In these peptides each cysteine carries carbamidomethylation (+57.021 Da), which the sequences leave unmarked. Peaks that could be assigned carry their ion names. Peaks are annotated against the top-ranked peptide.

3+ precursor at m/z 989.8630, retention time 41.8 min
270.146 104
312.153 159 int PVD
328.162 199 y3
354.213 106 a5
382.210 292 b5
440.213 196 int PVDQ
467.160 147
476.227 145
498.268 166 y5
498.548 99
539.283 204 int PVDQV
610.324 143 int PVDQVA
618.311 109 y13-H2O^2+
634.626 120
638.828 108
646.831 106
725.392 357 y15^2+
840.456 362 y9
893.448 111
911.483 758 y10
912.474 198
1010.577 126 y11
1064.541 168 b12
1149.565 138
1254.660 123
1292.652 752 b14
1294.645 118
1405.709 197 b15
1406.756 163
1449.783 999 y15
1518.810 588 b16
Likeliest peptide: GPGGIPAGENTILDIIPVDQVAGATIGITAH
Reliability: probable, 90%
Explained intensity: 78%; Bonds covered: 10 of 30; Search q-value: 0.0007; Measured neutral mass: 2966.567 Da; Order not fixed by the main ion series: G1-I5, P6-I12, L13-D14, P17-Q20, G23-I26, G27-I28, T29-H31

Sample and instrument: Sampled organism(s): Myxococcus xanthus. Experimental condition: material: cells; treatment: biotin 100 µM and cephalexin 35 µg/ml; time: 4 h; medium: 1% CTT liquid medium; extract: streptavidin enrichment of biotinylated proteins, on-bead tryptic digest. Proteolysis: trypsin. These are HCD spectra acquired on Orbitrap Exploris 480.